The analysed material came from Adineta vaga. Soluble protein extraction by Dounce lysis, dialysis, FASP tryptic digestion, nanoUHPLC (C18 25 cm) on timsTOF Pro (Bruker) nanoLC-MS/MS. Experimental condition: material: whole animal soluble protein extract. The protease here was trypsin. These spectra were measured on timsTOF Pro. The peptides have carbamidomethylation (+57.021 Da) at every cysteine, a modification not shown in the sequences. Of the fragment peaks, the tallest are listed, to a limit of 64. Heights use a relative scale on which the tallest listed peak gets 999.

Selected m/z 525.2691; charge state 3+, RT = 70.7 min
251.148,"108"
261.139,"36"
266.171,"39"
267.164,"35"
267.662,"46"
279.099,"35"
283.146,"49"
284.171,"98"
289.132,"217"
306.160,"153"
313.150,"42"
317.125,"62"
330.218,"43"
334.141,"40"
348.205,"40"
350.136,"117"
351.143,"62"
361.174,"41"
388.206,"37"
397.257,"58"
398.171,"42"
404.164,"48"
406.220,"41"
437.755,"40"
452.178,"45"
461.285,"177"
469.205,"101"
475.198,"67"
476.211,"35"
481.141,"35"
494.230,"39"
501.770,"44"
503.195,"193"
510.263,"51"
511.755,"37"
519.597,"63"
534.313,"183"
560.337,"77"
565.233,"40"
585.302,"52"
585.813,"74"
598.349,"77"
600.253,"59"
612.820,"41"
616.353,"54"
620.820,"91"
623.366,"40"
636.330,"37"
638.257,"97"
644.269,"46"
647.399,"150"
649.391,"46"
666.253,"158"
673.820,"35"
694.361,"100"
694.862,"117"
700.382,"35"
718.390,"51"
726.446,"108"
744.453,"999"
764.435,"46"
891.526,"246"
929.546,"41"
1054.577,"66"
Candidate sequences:
1. WFADYFPIHLHK (confident, 99%)
Theoretical neutral mass: 1572.7878 Da
Precursor error: -1.5 ppm
Cleavages seen: 10 of 11
Precursor neutral mass: 1572.785 Da
Order not shown by the fragments: H11-K12
What each peak is:
251.15	IH internal
267.66	y4^2
279.10	DY internal
284.17	y2
306.16	a2
334.14	FAD internal
348.21	PIH internal
350.14	ADY internal
388.21	HLH internal
397.26	y3
437.76	y7-NH3^2
461.29	PIHL internal
519.60	prec-NH3^3
534.31	y4
585.30	y9^2
598.35	PIHLH internal
620.82	y10^2
647.40	y5
694.36	y11^2
694.86	y11^2+i
744.45	y6
891.53	y7
1054.58	y8